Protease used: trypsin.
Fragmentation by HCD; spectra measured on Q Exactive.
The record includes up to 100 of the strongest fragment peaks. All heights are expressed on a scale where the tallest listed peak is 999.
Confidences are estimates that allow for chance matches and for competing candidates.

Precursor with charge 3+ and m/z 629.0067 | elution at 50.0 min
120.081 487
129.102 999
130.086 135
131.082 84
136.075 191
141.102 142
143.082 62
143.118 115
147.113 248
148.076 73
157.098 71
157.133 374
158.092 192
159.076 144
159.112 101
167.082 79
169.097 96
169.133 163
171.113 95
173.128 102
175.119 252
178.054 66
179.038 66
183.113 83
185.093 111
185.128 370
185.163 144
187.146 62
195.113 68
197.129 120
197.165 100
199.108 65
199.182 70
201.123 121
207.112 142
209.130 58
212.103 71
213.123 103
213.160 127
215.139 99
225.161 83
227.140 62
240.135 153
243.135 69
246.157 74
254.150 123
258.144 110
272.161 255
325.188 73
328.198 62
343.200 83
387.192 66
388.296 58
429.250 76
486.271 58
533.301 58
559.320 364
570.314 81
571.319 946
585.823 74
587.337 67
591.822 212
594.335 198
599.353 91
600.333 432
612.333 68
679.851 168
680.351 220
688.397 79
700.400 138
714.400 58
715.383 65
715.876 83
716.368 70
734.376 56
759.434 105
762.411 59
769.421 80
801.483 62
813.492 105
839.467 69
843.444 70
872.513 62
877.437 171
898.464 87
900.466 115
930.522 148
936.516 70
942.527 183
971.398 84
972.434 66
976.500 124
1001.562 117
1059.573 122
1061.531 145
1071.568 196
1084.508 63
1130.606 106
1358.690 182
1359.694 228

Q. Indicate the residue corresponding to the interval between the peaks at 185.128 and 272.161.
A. The spacing comes out at 87.033. That corresponds to serine (S), residue mass 87.032.

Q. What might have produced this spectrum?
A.
1. LASALAPSIYEHEDIKK 99%

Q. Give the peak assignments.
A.
129.10,y1-H2O
130.09,y1-NH3
136.08,imm. Y
147.11,y1
157.13,a2
185.13,b2
254.15,b3-H2O
272.16,b3
325.19,b4-H2O
343.20,b4
388.30,y3
679.85,y11++
680.35,y11++ 13C
769.42,y6
898.46,y7
1061.53,y8
1358.69,y11
1359.69,y11 13C

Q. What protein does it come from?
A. DNA replication licensing factor MCM4 (MCM4, P33991), residues 462 to 478.